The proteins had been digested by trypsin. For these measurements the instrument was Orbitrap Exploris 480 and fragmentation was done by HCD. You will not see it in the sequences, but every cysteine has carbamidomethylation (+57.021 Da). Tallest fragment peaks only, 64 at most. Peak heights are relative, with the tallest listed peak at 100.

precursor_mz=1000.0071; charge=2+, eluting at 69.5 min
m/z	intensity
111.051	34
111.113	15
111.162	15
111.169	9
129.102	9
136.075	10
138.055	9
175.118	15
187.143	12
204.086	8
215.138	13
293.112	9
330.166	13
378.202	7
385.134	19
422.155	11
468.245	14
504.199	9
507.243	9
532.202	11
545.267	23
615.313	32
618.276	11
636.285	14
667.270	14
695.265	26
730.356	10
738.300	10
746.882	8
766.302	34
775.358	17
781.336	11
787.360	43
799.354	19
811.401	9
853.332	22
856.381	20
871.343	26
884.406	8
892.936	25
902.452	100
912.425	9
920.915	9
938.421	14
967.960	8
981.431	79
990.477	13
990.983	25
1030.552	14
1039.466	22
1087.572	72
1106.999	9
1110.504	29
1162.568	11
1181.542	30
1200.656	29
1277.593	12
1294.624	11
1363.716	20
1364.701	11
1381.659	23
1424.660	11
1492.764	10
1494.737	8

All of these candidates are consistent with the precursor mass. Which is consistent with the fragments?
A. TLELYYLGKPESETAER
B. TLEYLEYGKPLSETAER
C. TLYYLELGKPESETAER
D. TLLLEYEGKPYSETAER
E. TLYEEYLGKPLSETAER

E, peptide TLYEEYLGKPLSETAER.

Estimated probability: 99%
Fragment assignments: y8 at 902.45; y10 at 1087.57; y11 at 1200.66; y15²⁺ at 892.94; y12 at 1363.72; b6 at 799.35; y1 at 175.12; b5 at 636.29; y9 at 1030.55; b2 at 215.14; a2 at 187.14; b6-H2O at 781.34; internal-YEE at 422.16; b5-H2O at 618.28; y13 at 1492.76; immonium Y at 136.08; y14²⁺ at 811.40; b4 at 507.24; b7 at 912.43; y13²⁺ at 746.88; b3 at 378.20
Probable co-eluting peptide: ITDIMFDGTDEDLRQTK (2+, m/z 999.48): b3 at 330.17; y10 at 1162.57; y11 at 1277.59; y12 at 1424.66